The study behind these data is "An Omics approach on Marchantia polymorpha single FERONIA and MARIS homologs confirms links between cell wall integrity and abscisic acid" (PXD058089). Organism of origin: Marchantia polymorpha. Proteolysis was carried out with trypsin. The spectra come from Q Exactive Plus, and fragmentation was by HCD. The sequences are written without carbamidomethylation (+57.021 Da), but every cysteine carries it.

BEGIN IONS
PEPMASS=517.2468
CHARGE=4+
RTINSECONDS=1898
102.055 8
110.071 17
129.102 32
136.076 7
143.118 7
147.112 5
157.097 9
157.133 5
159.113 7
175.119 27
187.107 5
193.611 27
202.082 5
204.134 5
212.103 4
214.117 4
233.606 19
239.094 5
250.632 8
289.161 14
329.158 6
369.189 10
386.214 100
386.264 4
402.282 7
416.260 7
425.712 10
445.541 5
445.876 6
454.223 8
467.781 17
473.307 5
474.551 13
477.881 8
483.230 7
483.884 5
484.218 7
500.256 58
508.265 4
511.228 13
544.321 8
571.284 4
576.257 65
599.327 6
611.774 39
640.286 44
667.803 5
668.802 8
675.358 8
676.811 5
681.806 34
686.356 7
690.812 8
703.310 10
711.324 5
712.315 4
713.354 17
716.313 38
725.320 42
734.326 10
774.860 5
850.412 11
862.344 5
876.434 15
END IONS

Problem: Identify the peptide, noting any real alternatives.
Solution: RGDLEAAHGEDAGTSVNPGGR (confident, 99%)

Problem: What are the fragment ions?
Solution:
175.12 → y1
289.16 → y3
386.21 → y4
193.61 → y4^2
500.26 → y5
250.63 → y5^2
599.33 → y6
686.36 → y7
329.16 → b3
571.28 → b5
713.35 → b7
850.41 → b8
425.71 → b8^2
454.22 → b9^2
576.26 → b11^2
611.77 → b12^2
640.29 → b13^2
690.81 → b14^2
734.33 → b15^2
369.19 → y4-17
483.23 → y5-17
668.80 → y14-17^2
681.81 → b14-18^2
725.32 → b15-18^2
774.86 → b16-18^2
159.11 → int SV-28
187.11 → int SV
212.10 → int NP
214.12 → int VN
102.06 → imm E
110.07 → imm H

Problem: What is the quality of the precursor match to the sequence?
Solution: Error +0.4 ppm vs. calculated m/z 517.2466.

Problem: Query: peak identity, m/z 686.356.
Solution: m/z 686.356 corresponds to y7, i.e. the last 7 residues (SVNPGGR), charge 1+.

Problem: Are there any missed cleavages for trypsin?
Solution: Yes: after R1 (1 in all).